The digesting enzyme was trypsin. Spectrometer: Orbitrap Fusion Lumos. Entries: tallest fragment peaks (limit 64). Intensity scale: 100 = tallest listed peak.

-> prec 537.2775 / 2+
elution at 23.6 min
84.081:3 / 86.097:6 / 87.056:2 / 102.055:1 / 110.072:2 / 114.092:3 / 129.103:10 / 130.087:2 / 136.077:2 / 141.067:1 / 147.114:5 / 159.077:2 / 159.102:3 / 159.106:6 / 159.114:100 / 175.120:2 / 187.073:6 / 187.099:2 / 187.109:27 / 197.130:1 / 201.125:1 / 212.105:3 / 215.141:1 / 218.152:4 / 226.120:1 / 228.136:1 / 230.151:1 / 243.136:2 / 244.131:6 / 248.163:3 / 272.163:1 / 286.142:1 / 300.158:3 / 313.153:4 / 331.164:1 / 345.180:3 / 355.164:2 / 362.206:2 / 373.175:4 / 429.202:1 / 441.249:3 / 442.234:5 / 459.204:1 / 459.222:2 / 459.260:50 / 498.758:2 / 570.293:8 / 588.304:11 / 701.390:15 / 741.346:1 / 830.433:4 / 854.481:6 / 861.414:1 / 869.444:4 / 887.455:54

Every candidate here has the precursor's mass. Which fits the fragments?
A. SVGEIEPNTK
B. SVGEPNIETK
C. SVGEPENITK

It's A: SVGEIEPNTK.

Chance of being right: 99%
Assignments:
  84.081 immonium K-NH3
  86.097 immonium L/I
  87.056 immonium N
  102.055 immonium E
  129.103 y1-H2O
  130.087 y1-NH3
  147.114 y1
  159.077 GE-CO internal
  159.114 a2
  187.073 GE internal
  187.109 b2
  212.105 PN internal
  215.141 EI-CO internal
  226.120 b3-H2O
  230.151 y2-H2O
  243.136 EI internal
  244.131 b3
  248.163 y2
  286.142 y5-NH3++
  300.158 GEI internal
  313.153 PNT internal
  345.180 y3-NH3
  355.164 b4-H2O
  362.206 y3
  373.175 b4
  429.202 GEIE internal
  441.249 y4-H2O
  442.234 y4-NH3
  459.260 y4
  570.293 y5-H2O
  588.304 y5
  701.390 y6
  830.433 y7
  869.444 y8-H2O
  887.455 y8